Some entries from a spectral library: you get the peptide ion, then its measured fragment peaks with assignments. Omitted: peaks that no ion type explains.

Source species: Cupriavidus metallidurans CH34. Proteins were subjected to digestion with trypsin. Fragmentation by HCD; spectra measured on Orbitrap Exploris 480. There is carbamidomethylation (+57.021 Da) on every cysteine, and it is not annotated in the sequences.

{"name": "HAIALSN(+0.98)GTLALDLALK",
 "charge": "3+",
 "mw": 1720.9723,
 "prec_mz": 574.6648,
 "msms": {"743.47": [999, "y7"],"393.22": [838, "b4"],"209.10": [678, "b2"],"672.43": [496, "y6"],"506.31": [472, "b5"],"300.16": [472, "internal ALD"],"848.43": [381, "b9-H2O"],"413.24": [350, "internal LALD"],"322.19": [348, "b3"],"185.13": [324, "internal AI"],"559.34": [272, "y5"],"444.32": [255, "y4"],"866.44": [253, "b9"],"856.54": [251, "y8"],"260.20": [240, "y2"],"331.23": [227, "y3"],"593.34": [207, "b6"],"304.18": [190, "b3-H2O"],"181.11": [188, "a2"],"157.13": [184, "internal AI-CO"],"187.14": [175, "internal TL-CO"],"765.39": [138, "b8"],"342.20": [132, "internal LDL"],"229.12": [102, "internal LD"],"481.26": [98, "b10-H2O++"],"385.25": [90, "internal IALS"],"747.38": [82, "b8-H2O"],"478.31": [79, "a5"],"369.25": [70, "internal AIAL"],"565.35": [67, "a6"],"957.60": [60, "y9"],"556.32": [60, "y11-H2O++"],"201.12": [55, "internal LS"],"197.13": [54, "internal TL-H2O"],"517.26": [53, "b11-NH3++"],"708.38": [53, "b7"],"215.14": [50, "internal TL"],"203.07": [49, "internal SN(+0.98)"],"690.36": [46, "b7-H2O"]}}
Conf.: confident

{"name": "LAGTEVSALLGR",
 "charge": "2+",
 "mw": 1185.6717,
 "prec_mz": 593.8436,
 "msms": {"157.13": [999, "a2"],"1002.57": [572, "y10"],"185.13": [407, "b2"],"175.12": [399, "y1"],"143.12": [393, "internal LG-CO"],"171.11": [372, "internal LG"],"616.38": [365, "y6"],"844.49": [293, "y8"],"242.15": [244, "b3"],"715.45": [216, "y7"],"345.23": [209, "y3"]}}
Conf.: confident